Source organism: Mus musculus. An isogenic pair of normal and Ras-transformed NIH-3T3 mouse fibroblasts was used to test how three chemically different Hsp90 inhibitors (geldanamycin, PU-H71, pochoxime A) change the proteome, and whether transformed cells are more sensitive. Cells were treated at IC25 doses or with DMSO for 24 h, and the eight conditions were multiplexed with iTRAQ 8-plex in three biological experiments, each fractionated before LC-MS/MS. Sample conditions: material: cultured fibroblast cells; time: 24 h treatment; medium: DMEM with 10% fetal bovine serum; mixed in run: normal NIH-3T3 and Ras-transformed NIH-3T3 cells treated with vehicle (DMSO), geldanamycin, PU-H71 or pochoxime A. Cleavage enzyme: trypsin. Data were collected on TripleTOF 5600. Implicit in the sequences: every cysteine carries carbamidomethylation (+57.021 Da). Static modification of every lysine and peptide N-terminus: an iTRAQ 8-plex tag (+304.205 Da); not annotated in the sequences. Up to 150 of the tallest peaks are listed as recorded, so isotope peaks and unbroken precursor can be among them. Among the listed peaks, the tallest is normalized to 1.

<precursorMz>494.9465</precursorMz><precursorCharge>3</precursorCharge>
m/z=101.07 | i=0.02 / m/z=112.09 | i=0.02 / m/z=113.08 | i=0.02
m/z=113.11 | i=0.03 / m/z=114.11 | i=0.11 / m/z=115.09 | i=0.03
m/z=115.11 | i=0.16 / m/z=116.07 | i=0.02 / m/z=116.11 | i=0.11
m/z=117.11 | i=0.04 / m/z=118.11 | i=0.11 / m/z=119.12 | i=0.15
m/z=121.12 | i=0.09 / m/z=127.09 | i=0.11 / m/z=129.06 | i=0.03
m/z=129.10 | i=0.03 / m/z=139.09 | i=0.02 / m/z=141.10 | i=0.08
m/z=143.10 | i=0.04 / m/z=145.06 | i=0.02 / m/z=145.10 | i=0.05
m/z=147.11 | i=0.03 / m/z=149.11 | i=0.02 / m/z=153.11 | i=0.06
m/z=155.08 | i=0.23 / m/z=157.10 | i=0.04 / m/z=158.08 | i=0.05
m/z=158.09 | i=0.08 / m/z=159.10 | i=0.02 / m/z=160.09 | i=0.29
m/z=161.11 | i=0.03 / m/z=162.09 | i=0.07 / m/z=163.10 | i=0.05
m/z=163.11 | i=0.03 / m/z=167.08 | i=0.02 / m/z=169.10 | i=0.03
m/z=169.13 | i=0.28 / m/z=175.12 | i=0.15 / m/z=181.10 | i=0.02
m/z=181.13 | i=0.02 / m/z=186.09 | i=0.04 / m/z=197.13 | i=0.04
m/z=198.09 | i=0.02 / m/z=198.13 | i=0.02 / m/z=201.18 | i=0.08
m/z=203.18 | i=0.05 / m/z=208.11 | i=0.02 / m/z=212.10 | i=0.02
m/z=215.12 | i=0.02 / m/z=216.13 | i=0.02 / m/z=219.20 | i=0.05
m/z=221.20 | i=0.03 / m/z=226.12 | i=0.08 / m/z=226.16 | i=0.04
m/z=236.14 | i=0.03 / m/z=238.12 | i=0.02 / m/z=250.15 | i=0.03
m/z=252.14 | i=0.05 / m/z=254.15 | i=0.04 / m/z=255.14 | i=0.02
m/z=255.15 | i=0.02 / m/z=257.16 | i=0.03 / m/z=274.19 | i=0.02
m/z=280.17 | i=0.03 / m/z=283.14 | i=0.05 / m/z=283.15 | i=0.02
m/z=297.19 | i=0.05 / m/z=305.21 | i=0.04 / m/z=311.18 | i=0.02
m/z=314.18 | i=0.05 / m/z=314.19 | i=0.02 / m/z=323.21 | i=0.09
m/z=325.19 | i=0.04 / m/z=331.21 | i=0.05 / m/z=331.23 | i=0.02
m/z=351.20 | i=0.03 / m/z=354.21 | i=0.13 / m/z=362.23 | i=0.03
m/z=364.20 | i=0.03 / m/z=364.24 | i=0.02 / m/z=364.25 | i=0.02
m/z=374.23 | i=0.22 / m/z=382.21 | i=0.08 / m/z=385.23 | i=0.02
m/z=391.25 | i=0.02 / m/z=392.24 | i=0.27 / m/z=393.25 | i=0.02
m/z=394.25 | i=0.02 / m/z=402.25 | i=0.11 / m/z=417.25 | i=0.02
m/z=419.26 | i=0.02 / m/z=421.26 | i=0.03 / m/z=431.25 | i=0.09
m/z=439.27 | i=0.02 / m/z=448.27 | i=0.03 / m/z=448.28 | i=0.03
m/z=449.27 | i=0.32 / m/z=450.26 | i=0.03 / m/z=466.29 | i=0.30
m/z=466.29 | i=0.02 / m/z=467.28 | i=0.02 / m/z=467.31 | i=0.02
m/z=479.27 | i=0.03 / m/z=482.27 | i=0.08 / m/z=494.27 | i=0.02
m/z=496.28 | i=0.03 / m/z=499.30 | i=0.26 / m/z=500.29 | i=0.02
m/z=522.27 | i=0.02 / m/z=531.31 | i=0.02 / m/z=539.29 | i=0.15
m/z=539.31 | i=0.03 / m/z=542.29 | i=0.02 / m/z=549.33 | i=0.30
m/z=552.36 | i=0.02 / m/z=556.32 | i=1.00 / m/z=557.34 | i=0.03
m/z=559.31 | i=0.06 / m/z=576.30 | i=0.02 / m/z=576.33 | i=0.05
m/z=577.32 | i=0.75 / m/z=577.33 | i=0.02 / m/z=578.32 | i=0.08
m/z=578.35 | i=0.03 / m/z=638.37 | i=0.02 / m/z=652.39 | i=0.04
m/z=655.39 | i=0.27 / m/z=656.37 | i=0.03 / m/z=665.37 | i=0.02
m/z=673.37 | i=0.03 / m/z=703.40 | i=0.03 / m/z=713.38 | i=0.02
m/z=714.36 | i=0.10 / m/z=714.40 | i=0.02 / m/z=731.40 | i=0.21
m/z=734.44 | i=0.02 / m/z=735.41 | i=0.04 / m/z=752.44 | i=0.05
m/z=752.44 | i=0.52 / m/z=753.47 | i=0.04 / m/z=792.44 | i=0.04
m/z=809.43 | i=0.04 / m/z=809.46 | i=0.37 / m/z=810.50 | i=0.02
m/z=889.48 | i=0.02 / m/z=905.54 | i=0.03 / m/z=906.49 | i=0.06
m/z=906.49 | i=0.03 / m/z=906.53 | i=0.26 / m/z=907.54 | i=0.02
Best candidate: SGQPGPVGPAGVR, very high, 99%
Chemical formula: C57[13C]7H107N20[15N]O19 | Error: -5.4 ppm | Explained intensity: 67% | Backbone bonds with an ion: 12 of 12 | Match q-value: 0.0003 | Protein's organism: Mus musculus | Order taken from the database: none
Interpreted peaks:
imm. Q	101.07
imm. R-NH3	112.09
reporter	113.11
reporter	114.11
reporter	115.11
reporter	116.11
reporter	117.11
reporter	118.11
reporter	119.12
reporter	121.12
int(PG-CO)	127.09
int(AG)	129.06
int(PG)	155.08
int(VG)	157.10
y1-NH3	158.09
int(PA)	169.10
int(PV-CO)	169.13
y1	175.12
int(GQ)	186.09
int(PV)	197.13
int(QP)	226.12
y5^2+	250.15
int(PGP)	252.14
int(GPV)	254.15
y2-NH3	257.16
y2	274.19
int(GQP)	283.14
y3-NH3	314.18
int(VGPA)	325.19
y3	331.21
int(PGPV)	351.20
a1	364.25
y4-NH3	385.23
b1	392.24
y4	402.25
b2	449.27
y5-NH3	482.27
y5	499.30
y6-NH3	539.29
a3	549.33
y6	556.32
b3-H2O	559.31
b3	577.32
b3 iso1	578.32
y7-NH3	638.37
y7	655.39
b4-H2O	656.37
a5	703.40
b5-H2O	713.38
b5-NH3	714.36
b5	731.40
y8-NH3	735.41
y8	752.44
y9-NH3	792.44
y9	809.46
y10	906.53